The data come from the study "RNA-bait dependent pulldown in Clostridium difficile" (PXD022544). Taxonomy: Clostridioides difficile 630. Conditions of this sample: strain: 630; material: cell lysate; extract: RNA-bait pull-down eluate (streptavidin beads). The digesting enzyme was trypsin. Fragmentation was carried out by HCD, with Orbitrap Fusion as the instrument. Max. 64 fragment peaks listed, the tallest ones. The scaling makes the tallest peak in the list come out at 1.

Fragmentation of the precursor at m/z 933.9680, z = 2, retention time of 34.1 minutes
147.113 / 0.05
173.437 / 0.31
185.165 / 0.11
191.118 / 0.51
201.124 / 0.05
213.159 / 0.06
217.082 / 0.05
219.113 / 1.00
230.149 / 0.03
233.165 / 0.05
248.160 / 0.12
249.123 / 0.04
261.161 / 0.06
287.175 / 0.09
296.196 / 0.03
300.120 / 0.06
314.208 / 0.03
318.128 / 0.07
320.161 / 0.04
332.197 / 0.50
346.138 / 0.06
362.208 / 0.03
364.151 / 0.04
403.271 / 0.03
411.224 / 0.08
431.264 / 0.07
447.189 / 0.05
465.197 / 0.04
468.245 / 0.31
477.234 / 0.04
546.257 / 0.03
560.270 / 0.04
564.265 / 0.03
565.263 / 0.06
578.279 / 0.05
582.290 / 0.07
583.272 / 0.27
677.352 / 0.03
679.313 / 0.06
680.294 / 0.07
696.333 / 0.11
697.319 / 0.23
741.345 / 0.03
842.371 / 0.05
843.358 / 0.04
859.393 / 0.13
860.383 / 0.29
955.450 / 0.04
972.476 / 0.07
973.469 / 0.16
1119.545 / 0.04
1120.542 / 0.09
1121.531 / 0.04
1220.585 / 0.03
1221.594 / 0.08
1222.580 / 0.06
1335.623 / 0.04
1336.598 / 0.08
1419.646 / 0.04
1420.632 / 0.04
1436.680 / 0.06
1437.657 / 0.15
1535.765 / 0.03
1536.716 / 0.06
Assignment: AFIVTDTFLYNNGYTK (99%)
Mods: none
Monoisotopic mass: 1865.9200 Da
Precursor mass error: +0.8 ppm
Share of listed intensity explained: 65%
Neutral mass: 1865.921 Da
Order not fixed by the main ion series: A1-F2
Peak identities: b2 219.113, a2 191.118, b3 332.197, y4 468.245, y7 859.393, y2 248.160, internal-IV-CO 185.165, y6 696.333, y3 411.224, y5 582.290, y8 972.476, b4 431.264, internal-TDT 318.128, y5-NH3 565.263, y6-NH3 679.313, y12 1436.680, internal-IV 213.159, internal-DTF-H2O 346.138, internal-FI 261.161, internal-TDT-H2O 300.120, internal-FI-CO 233.165, y1 147.113, y7-NH3 842.371, internal-VT 201.124, internal-TD 217.082, internal-TF 249.123, internal-TDTF 465.197, internal-DTF 364.151, y12-NH3 1419.646, y9 1119.545, internal-DTFL 477.234, y11 1335.623, y9++ 560.270, y8-NH3 955.450, internal-IVT 314.208, internal-IVT-H2O 296.196, internal-TFL 362.208, a4 403.271, y2-H2O 230.149, y10 1220.585